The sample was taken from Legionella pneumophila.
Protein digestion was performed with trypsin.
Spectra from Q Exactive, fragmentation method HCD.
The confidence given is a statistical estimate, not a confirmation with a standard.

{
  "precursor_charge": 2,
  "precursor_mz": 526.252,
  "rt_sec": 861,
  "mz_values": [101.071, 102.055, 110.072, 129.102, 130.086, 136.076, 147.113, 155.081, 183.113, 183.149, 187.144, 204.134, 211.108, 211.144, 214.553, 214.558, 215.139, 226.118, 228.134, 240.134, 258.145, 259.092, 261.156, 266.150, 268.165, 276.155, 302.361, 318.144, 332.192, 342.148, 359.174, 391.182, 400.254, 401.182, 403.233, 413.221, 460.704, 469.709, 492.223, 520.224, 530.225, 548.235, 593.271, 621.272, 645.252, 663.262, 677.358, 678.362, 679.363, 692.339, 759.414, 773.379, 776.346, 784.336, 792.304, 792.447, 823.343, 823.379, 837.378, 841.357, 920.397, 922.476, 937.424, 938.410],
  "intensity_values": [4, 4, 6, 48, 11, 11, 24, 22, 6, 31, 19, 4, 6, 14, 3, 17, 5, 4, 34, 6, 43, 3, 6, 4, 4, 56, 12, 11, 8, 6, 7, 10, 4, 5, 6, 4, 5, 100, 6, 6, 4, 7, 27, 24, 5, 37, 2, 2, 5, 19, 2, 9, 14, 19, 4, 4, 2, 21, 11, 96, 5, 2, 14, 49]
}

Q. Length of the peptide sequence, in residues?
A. 9 residues.

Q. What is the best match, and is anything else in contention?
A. LPGYTEDEK
Confidence: firm
Could also be: none close

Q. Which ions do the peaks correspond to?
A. 102.055 = Imm-E, 129.102 = y1-H2O, 130.086 = y1-NH3, 136.076 = Imm-Y, 147.113 = y1, 155.081 = int(PG), 183.149 = a2, 211.144 = b2, 258.145 = y2-H2O, 268.165 = b3, 276.155 = y2, 318.144 = int(PGY), 391.182 = y3, 413.221 = b4-H2O, 460.704 = y8-H2O(2+), 469.709 = y8(2+), 520.224 = y4, 548.235 = int(PGYTE), 621.272 = y5, 663.262 = int(PGYTED), 776.346 = b7, 784.336 = y6, 823.343 = y7-H2O, 841.357 = y7, 920.397 = y8-H2O, 938.410 = y8

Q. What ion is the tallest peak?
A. The m/z 469.709 peak is y8(2+), meaning the last 8 residues (PGYTEDEK), charge 2+.

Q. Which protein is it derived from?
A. Lon protease (lon, A0A128JGR0), residues 499 to 507.

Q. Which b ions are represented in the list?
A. b2, b3 and b7.

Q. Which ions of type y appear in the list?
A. y1, y2, y3, y4, y5, y6, y7 and y8.